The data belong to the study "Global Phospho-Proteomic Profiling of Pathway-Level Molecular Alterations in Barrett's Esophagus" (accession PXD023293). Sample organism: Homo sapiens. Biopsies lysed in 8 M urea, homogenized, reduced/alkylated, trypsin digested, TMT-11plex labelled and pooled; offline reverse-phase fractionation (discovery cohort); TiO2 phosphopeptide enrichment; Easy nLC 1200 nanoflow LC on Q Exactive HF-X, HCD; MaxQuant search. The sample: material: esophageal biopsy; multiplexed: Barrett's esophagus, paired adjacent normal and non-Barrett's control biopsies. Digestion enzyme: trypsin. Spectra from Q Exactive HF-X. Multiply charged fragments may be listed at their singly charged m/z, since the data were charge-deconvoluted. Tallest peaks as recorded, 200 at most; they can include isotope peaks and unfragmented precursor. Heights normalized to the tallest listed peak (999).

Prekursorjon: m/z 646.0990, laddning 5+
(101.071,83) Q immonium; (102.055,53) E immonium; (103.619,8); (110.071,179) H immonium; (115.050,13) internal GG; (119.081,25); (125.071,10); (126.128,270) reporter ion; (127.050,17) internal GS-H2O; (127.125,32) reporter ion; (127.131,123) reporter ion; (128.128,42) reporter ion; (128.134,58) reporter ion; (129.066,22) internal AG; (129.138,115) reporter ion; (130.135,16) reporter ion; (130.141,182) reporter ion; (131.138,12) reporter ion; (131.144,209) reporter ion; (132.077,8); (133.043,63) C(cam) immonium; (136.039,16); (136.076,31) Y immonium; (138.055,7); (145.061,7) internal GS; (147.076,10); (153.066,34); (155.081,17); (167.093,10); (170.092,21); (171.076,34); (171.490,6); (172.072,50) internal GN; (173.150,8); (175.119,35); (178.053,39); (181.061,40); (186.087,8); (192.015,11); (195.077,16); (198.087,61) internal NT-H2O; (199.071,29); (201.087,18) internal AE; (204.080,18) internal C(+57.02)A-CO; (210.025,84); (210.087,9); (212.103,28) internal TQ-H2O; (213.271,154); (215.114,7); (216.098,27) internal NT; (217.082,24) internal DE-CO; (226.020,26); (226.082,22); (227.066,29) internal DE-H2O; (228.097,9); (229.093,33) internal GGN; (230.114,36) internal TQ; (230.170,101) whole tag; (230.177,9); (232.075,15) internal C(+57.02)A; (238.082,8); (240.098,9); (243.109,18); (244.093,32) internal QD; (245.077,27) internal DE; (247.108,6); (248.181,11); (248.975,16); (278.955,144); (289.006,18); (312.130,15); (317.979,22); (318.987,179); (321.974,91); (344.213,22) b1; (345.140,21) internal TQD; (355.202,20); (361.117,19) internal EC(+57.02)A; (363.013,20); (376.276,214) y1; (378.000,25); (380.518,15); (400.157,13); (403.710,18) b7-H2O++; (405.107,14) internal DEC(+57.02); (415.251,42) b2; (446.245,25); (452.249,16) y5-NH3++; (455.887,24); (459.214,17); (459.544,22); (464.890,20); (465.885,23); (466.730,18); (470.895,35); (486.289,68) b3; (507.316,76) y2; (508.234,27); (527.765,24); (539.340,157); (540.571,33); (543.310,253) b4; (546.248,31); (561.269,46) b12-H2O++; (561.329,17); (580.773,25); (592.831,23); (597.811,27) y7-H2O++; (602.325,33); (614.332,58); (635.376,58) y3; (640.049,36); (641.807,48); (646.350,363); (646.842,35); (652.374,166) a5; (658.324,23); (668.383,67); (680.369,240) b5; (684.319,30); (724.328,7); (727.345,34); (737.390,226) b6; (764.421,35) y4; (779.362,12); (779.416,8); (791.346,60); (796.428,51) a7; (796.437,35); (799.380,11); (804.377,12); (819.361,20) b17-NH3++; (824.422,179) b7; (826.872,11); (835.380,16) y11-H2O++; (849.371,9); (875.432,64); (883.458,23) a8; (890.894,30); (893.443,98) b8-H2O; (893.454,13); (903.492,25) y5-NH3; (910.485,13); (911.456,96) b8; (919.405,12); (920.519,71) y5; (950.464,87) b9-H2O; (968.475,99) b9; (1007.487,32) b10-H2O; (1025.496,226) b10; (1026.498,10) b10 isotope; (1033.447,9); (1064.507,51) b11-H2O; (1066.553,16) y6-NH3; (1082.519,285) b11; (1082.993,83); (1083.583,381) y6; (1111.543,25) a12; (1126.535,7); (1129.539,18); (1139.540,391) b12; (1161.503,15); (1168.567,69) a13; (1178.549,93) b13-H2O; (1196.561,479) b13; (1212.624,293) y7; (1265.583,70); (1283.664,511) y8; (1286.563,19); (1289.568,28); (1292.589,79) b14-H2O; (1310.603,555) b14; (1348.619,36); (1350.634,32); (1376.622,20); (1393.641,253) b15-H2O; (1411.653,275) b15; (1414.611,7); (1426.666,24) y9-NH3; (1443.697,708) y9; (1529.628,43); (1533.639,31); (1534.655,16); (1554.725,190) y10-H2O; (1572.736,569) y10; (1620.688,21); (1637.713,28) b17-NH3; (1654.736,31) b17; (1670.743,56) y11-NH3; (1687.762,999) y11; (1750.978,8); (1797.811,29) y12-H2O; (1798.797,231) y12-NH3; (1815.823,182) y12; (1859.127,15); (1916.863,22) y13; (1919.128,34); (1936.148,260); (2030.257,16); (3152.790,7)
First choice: (+229.16)-NAAGHGSSGGGGGNTQDEC(+57.02)AEYREQMK(+229.16)
Certainty: 99%
Modified residues: a TMT 6/10/11-plex tag on the N-terminus, carbamidomethylation on C19 and a TMT 6/10/11-plex tag on K27 | Elemental formula: C123[13C]8H206N40[15N]2O49S2 | Theoretical neutral mass: 3225.4569 Da | Precursor mass error: +0.5 ppm | Backbone bonds with an ion: 26 of 26 | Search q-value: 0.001